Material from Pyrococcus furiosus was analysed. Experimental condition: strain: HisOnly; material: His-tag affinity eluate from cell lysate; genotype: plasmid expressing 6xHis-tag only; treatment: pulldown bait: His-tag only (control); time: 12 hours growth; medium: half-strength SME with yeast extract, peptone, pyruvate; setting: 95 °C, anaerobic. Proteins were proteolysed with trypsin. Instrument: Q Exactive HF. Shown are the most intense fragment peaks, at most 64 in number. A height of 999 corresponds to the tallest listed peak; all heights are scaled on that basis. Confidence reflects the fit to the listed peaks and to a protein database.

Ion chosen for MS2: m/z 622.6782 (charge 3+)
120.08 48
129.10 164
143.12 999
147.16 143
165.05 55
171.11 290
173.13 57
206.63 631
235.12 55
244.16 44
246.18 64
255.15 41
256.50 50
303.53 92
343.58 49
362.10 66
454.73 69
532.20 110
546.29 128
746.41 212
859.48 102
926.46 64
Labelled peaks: 129.10: y1-H2O, 143.12: a2, 171.11: b2, 235.12: PH internal, 246.18: y2, 546.29: y5, 746.41: y7
Best candidate: AVGTM(ox)PHALIITVGDQVK - 90%
Modified residues: oxidation on M5
Molecular formula: C82H140N22O25S
Monoisotopic mass: 1865.0081 Da
Matched intensity: 54%
Bonds covered: 4 of 17
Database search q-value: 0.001
Protein match: nicotinate phosphoribosyltransferase (PFDSM3638_09580, A0A5C0XXL1)
Residues: 172-189
Species: Pyrococcus furiosus
Precursor neutral mass: 1865.013 Da